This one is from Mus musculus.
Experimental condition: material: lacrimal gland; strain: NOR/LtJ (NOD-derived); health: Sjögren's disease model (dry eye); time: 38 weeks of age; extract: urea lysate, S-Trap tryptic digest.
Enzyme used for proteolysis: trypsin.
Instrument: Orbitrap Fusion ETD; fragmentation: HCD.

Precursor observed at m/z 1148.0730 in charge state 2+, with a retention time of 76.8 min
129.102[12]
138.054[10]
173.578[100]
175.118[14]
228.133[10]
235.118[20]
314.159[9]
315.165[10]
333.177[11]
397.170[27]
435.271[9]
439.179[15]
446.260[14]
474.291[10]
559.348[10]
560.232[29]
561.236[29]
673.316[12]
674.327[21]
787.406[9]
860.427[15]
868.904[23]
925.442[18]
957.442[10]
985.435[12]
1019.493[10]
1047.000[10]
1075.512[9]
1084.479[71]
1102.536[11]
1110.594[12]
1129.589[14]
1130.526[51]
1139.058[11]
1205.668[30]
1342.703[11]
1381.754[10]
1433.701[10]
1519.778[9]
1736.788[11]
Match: LNEQYEHASIHLWDLLEGK
Probability correct: 0.90
Other candidates: n/a
Chemical formula: C104H155N27O32; Mass error: -0.7 ppm; Protein match: Caprin-1 (Caprin1, Q60865); Residues: 201-219; Precursor neutral mass: 2294.131 Da; Residues the ladder does not order: L1-N2, E3-H7, S9-I10, H11-D14, E17-K19
Assignments: 129.10 [y1-H2O], 228.13 [b2], 315.17 [y3-H2O], 333.18 [y3], 446.26 [y4], 559.35 [y5], 868.90 [b14++], 925.44 [b15++], 957.44 [a8], 985.44 [b8], 1110.59 [y9], 1139.06 [parent-H2O++], 1205.67 [y10-H2O], 1381.75 [y12], 1736.79 [b14]